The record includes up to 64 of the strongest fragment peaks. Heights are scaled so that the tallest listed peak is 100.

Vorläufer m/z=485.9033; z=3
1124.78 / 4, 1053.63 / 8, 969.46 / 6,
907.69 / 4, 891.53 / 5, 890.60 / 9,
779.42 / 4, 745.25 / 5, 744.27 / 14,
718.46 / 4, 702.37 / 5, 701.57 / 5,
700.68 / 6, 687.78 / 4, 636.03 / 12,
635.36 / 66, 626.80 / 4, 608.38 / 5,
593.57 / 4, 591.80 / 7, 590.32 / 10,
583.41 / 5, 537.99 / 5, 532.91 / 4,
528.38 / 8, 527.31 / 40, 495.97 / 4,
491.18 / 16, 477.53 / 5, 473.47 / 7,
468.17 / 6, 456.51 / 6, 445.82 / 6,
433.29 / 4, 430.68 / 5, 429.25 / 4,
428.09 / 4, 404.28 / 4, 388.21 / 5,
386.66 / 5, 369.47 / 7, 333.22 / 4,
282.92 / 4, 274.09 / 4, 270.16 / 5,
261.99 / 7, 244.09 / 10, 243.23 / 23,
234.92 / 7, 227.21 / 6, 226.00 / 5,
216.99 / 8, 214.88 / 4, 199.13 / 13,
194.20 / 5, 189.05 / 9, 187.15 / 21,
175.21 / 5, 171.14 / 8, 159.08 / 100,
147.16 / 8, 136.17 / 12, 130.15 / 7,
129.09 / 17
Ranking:
#1 SVSEYGDKVSAADK	0.99
Mods: none
Molecular formula: C61H98N16O25
Theoretical neutral mass: 1454.6889 Da
Error: -0.6 ppm
Matched intensity: 48%
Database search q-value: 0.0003
Protein match: Chaperone protein DnaK (dnaK, A9W6R7)
Species: Methylorubrum extorquens
Observed mass: 1454.688 Da
Residues the ladder does not order: S1-V2, G6-D7, A12-D13
Ion assignments:
m/z 129.09: y1-H2O
m/z 136.17: Y immonium
m/z 147.16: y1
m/z 159.08: a2
m/z 187.15: b2
m/z 274.09: b3
m/z 333.22: y3
m/z 404.28: y4
m/z 445.82: y9^2+
m/z 491.18: y5
m/z 590.32: y6
m/z 591.80: y11^2+
m/z 635.36: y12^2+
m/z 718.46: y7
m/z 890.60: y9
m/z 891.53: y9 M+1
m/z 1053.63: y10

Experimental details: This one is from Methylorubrum extorquens PA1. Sample conditions: strain: PA1; material: bacterial cells. The proteins were cleaved with trypsin. Which instrument and fragmentation? Orbitrap Fusion and HCD. The fragment scans are low resolution (about ±0.5 m/z).